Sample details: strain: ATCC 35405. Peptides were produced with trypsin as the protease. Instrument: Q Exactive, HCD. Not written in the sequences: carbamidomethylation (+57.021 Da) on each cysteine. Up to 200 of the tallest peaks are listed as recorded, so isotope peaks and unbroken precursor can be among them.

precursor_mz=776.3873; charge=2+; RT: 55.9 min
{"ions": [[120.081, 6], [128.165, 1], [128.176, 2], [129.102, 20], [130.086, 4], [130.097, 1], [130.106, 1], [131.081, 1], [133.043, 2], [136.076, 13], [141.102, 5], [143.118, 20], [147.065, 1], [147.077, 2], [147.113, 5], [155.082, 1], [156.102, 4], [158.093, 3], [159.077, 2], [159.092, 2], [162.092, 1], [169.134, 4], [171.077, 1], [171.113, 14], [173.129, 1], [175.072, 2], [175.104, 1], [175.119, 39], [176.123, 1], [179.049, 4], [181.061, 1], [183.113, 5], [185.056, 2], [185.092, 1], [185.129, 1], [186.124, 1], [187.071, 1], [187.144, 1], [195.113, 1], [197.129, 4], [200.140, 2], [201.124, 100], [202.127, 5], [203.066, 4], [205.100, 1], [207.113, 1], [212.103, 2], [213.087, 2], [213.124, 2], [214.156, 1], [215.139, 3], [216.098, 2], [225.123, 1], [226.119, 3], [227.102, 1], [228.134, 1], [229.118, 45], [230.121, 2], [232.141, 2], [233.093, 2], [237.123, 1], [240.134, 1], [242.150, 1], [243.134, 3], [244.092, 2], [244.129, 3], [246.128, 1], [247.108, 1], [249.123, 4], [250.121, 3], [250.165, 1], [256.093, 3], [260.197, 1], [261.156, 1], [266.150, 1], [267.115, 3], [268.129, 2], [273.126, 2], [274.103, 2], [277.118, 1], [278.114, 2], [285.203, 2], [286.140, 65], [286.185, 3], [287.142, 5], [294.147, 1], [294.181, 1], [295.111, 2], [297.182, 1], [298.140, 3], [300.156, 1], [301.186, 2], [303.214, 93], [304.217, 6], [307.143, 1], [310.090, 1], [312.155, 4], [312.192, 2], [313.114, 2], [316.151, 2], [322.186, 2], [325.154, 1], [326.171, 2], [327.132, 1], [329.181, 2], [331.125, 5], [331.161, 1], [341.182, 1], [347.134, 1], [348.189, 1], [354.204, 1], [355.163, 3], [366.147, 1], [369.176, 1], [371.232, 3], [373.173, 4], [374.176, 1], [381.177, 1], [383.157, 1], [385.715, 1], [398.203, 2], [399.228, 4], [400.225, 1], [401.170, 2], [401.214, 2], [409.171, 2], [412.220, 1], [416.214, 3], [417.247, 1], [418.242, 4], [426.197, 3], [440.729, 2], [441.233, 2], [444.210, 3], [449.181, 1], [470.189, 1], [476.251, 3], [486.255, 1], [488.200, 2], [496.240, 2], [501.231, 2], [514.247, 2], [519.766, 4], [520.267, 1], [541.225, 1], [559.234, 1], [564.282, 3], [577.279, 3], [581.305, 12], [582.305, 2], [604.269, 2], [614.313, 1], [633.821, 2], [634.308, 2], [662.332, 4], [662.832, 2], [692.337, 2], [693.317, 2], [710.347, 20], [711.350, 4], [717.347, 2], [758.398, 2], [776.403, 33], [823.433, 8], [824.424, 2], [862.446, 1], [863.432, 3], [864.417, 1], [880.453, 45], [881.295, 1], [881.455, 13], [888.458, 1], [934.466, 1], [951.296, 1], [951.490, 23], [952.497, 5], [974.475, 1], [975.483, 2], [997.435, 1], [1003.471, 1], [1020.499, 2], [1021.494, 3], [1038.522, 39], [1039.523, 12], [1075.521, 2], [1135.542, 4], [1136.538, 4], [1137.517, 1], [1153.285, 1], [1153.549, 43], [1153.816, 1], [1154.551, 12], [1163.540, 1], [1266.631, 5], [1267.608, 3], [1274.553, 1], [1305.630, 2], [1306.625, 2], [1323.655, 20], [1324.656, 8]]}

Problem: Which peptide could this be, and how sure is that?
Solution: DIGLDSAGIEYDKR
Estimated confidence: secure

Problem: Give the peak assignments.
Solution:
| m/z | ion |
|---|---|
| 131.081 | int. SA-28 |
| 136.076 | immonium Y |
| 143.118 | int. IG-28 |
| 158.093 | y1-17 |
| 159.077 | int. SA |
| 171.113 | int. IG |
| 175.072 | int. DS-28 |
| 175.119 | y1 |
| 176.123 | y1 M+1 |
| 185.056 | int. DS-18 |
| 201.124 | a2 |
| 202.127 | a2 M+1 |
| 203.066 | int. DS |
| 215.139 | int. IE-28 |
| 216.098 | int. SAG |
| 225.123 | int. IE-18 |
| 229.118 | b2 |
| 230.121 | b2 M+1 |
| 242.150 | int. AGI |
| 243.134 | int. IE |
| 244.129 | int. DK |
| 256.093 | int. DSA-18 |
| 268.129 | b3-18 |
| 274.103 | int. DSA |
| 285.203 | y2-18 |
| 286.140 | b3 |
| 286.185 | y2-17 |
| 287.142 | b3 M+1 |
| 298.140 | int. LDS-18 |
| 300.156 | int. GIE |
| 303.214 | y2 |
| 304.217 | y2 M+1 |
| 316.151 | int. LDS |
| 329.181 | int. SAGI |
| 331.125 | int. DSAG |
| 371.232 | a4 |
| 373.173 | int. GLDS |
| 374.176 | int. GLDS M+1 |
| 399.228 | b4 |
| 401.214 | y3-17 |
| 418.242 | y3 |
| 440.729 | y7^2+ |
| 441.233 | y7^2+ M+1 |
| 476.251 | y8^2+ |
| 486.255 | a5 |
| 496.240 | b5-18 |
| 514.247 | b5 |
| 519.766 | y9^2+ |
| 520.267 | y9^2+ M+1 |
| 564.282 | y4-17 |
| 577.279 | y10^2+ |
| 581.305 | y4 |
| 582.305 | y4 M+1 |
| 633.821 | y11^2+ |
| 662.332 | y12^2+ |
| 662.832 | y12^2+ M+1 |
| 692.337 | y5-18 |
| 693.317 | y5-17 |
| 710.347 | y5 |
| 711.350 | y5 M+1 |
| 823.433 | y6 |
| 862.446 | y7-18 |
| 863.432 | y7-17 |
| 880.453 | y7 |
| 881.455 | y7 M+1 |
| 934.466 | y8-17 |
| 951.490 | y8 |
| 952.497 | y8 M+1 |
| 1021.494 | y9-17 |
| 1038.522 | y9 |
| 1039.523 | y9 M+1 |
| 1135.542 | y10-18 |
| 1136.538 | y10-18 M+1 |
| 1153.549 | y10 |
| 1154.551 | y10 M+1 |
| 1266.631 | y11 |
| 1306.625 | y12-17 |
| 1323.655 | y12 |
| 1324.656 | y12 M+1 |

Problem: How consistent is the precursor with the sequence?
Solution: That is an error of +1.5 ppm, since the calculated m/z is 776.3861.

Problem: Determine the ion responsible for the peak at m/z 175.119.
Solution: m/z 175.119 is assigned as y1, that is, the last residue (R), charge 1+.

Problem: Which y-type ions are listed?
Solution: y1, y2, y3, y4, y5, y6, y7, y8, y9, y10, y11 and y12.